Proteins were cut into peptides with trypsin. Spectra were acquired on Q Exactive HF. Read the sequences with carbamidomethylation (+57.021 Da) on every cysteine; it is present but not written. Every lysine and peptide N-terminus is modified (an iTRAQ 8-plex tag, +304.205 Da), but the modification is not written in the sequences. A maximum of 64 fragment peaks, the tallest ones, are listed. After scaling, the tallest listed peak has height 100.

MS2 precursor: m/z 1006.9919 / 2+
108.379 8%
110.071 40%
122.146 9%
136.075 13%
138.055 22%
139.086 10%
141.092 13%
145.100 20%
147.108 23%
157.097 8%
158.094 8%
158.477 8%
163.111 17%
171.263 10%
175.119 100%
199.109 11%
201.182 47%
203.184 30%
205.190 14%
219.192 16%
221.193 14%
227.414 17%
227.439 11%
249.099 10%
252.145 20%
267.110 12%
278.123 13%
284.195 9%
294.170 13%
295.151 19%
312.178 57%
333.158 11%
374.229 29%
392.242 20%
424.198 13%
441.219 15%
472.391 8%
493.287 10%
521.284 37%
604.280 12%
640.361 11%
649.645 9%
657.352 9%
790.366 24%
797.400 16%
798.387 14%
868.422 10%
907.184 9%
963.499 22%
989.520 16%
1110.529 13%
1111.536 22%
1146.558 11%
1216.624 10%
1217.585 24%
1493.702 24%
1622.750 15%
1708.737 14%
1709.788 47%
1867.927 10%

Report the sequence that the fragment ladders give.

The precursor m/z of 1006.9919 at charge 2+ translates to a neutral mass of 2011.969 Da.

Start at 19.018 (water plus a proton) and follow the y series from the C-terminus:
y1 175.119: +156.101 = R
y2 312.178: +137.059 = H
y3 441.219: +129.041 = E
y4 604.280: +163.061 = Y
y5 790.366: +186.086 = W
Gap from the last y ion to MH+: 1222.61 = a stretch that the mass alone does not identify

Take a proton (1.007) as the start and read the b series from the N-terminus:
b1 392.242: +391.235 = S with the terminal +304.21
b2 521.284: +129.042 = E
b4 797.400: +276.116 = perhaps E + F (order unknown)
b5 868.422: +71.022 = A
b7 1110.529: +242.107 = perhaps E + L/I, or N + Q (order unknown)

b 1110.529 plus y 790.366 differs from the neutral mass plus two protons by 113.09 = L/I

Result: SE(276.116 Da)A(242.107 Da)LWYEHR, incomplete where a mass is shown. Read L as L or I.

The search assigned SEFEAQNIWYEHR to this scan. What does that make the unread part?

276.116: FE, 276.111 by calculation
242.107: QN, 242.102 by calculation
Its calculated mass is 2011.969 Da, and the precursor gives 2011.969.

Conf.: firm, 99%
Peak labels:
y1	175.119
y2	312.178
Imm-H	110.071
b2	521.284
y5	790.366
b1	392.242
y2-NH3	295.151
b4	797.400
y3	441.219
Imm-Y	136.075
y3-NH3	424.198
b7	1110.529
y4	604.280
a3	640.361
a2	493.287
b5	868.422
y1-NH3	158.094